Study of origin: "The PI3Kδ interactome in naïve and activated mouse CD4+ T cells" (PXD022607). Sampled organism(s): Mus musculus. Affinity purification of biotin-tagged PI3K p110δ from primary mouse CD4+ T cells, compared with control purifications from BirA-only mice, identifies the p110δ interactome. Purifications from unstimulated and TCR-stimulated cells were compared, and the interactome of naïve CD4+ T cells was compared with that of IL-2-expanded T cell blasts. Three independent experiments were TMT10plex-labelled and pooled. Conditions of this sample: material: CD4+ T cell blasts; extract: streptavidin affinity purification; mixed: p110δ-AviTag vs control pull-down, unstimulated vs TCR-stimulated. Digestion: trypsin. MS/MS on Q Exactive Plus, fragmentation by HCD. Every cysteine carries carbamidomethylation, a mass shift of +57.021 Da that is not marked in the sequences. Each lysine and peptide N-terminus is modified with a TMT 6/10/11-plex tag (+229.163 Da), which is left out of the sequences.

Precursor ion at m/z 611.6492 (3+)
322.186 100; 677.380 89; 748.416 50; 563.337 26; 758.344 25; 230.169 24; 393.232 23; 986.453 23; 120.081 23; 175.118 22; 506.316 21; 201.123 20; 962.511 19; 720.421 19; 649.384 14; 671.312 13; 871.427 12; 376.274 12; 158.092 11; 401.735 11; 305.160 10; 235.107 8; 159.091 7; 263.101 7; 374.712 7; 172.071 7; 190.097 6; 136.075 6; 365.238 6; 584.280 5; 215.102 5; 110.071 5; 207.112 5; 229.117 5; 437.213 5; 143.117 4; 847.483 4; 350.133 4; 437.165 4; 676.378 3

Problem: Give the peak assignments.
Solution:
175.118: y1
322.186: y2
437.213: y3
584.280: y4
671.312: y5
758.344: y6
871.427: y7
986.453: y8
393.232: b1
506.316: b2
563.337: b3
677.380: b4
748.416: b5
847.483: b6
962.511: b7
158.092: y1-17
305.160: y2-17
365.238: a1
649.384: a4
720.421: a5
172.071: int GN
201.123: int LS
207.112: int SF-28
215.102: int VD
229.117: int DL
235.107: int SF
263.101: int FD
350.133: int SFD
437.165: int SSFD
120.081: imm F
136.075: imm Y
230.169: cleaved tag

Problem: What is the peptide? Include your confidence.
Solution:
1. YLGNAVDLSSFDFR: 0.99

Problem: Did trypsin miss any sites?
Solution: Count: 0.

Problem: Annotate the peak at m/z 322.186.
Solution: The annotation at m/z 322.186 is y2, which stands for the last 2 residues (FR), charge 1+.